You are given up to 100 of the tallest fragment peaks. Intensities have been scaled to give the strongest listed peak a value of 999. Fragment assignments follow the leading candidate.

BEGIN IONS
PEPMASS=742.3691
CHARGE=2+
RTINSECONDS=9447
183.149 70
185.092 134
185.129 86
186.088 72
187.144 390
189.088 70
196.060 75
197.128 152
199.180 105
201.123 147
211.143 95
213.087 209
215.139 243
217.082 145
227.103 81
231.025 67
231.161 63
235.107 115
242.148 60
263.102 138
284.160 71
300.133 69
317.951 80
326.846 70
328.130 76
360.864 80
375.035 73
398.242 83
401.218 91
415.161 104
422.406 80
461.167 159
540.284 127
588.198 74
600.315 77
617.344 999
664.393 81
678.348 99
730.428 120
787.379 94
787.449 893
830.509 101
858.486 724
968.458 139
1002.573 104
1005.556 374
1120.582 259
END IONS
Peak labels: 617.344 y5, 730.428 y6, 787.449 y7, 858.486 y8, 1005.556 y9, 1120.582 y10, 217.082 b2, 600.315 y5-NH3, 461.167 b4-H2O, 189.088 a2, 183.149 int IP-CO, 187.144 int IT-CO, 197.128 int IT-H2O, 211.143 int IP, 215.139 int IT, 235.107 int SF, 242.148 int AGI, 263.102 int FD
Ranking:
* ESFDFAGIPITMR 99%
Modifications: none; Formula: C67H102N16O20S; Intensity explained: 65%; Source protein: GTPase Der (der, Q8KBK3); Protein positions: 421-433; Taxon: Chlorobaculum tepidum; Order taken from the database: E1-S2, P9-R13

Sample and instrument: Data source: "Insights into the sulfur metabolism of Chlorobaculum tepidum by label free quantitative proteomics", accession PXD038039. The sample derives from Chlorobaculum tepidum TLS. Enzymatic digestion was performed using trypsin. The peptide ions were fragmented by HCD.